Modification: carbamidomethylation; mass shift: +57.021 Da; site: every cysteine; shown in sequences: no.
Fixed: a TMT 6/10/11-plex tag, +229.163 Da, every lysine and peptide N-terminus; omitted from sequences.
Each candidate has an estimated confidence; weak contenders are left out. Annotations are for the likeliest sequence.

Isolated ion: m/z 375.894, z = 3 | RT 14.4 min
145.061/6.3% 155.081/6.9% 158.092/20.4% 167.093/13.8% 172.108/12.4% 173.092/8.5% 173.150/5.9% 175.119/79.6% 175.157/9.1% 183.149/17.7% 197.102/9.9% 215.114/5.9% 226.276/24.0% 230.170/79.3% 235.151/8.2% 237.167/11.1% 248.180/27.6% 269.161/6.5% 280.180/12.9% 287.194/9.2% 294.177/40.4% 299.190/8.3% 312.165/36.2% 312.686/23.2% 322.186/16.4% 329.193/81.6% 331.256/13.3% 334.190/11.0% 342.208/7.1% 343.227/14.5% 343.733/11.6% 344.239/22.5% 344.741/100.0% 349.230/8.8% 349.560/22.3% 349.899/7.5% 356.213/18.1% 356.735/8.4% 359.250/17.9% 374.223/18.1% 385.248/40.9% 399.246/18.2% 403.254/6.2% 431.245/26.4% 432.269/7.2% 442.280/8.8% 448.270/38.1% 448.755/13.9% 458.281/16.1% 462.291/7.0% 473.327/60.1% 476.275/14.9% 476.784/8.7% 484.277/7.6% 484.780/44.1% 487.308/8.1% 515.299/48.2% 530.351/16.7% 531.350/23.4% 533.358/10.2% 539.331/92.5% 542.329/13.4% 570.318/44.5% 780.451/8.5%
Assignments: 539.331 is y5 | 329.193 is y3 | 175.119 is y1 | 230.170 is intact tag | 570.318 is b4-NH3 | 294.177 is b4++ | 312.165 is y3-NH3 | 431.245 is b3 | 158.092 is y1-NH3 | 399.246 is b6++ | 356.213 is b2-H2O | 374.223 is b2 | 334.190 is b5-NH3++ | 287.194 is b1 | 442.280 is y4 | 780.451 is b6-NH3 | 403.254 is a3 | 215.114 is y2-NH3
Putative IDs:
1. GSGRPLPGR (confidence 99%)
Modifications: only the fixed ones
Chemical formula: C45[13C]4H85N16[15N]O13
Calculated mass: 1124.6617 Da
Intensity explained: 42%
Protein's organism: Homo sapiens

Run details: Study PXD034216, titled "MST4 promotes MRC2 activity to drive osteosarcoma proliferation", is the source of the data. Sample from Homo sapiens. Sample conditions: strain: SaOS-2; material: osteosarcoma cells; tmt mix: MST4 overexpression and empty vector control, three replicates each. Enzyme: trypsin. Spectra were recorded on Orbitrap Fusion using HCD fragmentation.